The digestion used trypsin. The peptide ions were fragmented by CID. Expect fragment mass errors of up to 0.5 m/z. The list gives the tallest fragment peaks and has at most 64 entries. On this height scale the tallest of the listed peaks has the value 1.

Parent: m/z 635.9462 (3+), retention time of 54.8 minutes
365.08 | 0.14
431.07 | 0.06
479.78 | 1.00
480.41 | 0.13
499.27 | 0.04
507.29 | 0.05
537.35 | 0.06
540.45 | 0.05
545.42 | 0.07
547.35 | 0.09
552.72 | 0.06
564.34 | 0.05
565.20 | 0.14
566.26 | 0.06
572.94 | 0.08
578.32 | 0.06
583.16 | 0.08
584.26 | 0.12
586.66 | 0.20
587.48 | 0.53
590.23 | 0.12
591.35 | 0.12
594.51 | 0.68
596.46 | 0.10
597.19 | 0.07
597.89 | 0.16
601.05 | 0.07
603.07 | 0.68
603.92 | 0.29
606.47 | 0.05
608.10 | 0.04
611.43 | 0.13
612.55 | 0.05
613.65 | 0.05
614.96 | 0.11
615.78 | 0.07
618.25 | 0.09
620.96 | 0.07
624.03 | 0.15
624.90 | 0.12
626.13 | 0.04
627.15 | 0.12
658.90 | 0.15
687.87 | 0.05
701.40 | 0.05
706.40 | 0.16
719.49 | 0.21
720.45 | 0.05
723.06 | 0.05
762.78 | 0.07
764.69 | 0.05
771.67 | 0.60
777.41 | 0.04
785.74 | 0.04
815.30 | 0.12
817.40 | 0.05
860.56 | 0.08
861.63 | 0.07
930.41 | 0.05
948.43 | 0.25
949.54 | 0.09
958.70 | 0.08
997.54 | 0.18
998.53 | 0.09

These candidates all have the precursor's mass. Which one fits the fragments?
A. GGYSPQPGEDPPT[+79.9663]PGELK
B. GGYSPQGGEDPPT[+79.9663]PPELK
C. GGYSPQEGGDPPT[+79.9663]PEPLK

Candidate C, GGYSPQEGGDPPT[+79.9663]PEPLK.

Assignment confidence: 0.99
Interpreted peaks: 365.08 -> b4, 479.78 -> y8++, 537.35 -> y9++, 545.42 -> y11-H3PO4++, 583.16 -> y5, 590.23 -> b6, 594.51 -> y11++, 603.07 -> p-H3PO4+++, 658.90 -> y12++, 719.49 -> b7, 720.45 -> b7 isotope, 771.67 -> y14++, 860.56 -> y8-H3PO4, 930.41 -> b10-H2O, 948.43 -> b10, 949.54 -> b10 isotope, 958.70 -> y8